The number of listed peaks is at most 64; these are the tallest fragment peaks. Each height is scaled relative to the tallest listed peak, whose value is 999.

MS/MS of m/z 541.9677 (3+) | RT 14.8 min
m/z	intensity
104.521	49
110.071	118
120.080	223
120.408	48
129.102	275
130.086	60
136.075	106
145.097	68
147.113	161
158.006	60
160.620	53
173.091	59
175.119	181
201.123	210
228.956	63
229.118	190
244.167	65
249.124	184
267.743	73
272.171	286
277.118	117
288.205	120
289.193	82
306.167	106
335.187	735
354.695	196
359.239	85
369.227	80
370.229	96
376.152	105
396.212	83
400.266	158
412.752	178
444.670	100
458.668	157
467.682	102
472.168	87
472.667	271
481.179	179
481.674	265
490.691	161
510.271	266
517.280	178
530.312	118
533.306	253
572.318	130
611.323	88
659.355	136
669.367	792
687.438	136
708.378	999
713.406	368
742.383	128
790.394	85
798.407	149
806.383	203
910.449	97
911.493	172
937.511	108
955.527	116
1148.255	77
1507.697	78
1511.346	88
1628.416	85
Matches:
  M(ox)KQLPVLEPGDKPR [99%]
Formula: C71H122N20O21S; Calculated monoisotopic mass: 1622.8814 Da; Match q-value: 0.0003; Protein match: Rab9 effector protein with kelch motifs (RABEPK, Q7Z6M1); Organism: Homo sapiens; Measured neutral mass: 1622.881 Da
Annotation: 175.12 -> y1; 272.17 -> y2; 335.19 -> y6^2+; 400.27 -> y3; 517.28 -> b4; 572.32 -> y5; 669.37 -> y6; 713.41 -> b6; 798.41 -> y7; 911.49 -> y8; 937.51 -> b8-H2O; 955.53 -> b8

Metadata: The sample analysed here came from Homo sapiens. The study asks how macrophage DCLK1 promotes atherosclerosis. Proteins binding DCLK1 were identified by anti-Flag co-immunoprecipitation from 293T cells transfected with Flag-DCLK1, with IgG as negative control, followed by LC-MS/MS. The sample: strain: HEK293T; material: cell lysate immunoprecipitate; genotype: Flag-DCLK1 overexpression; extract: co-immunoprecipitation. Proteolytic enzyme: trypsin. MS instrument: Q Exactive Plus | fragmentation: HCD.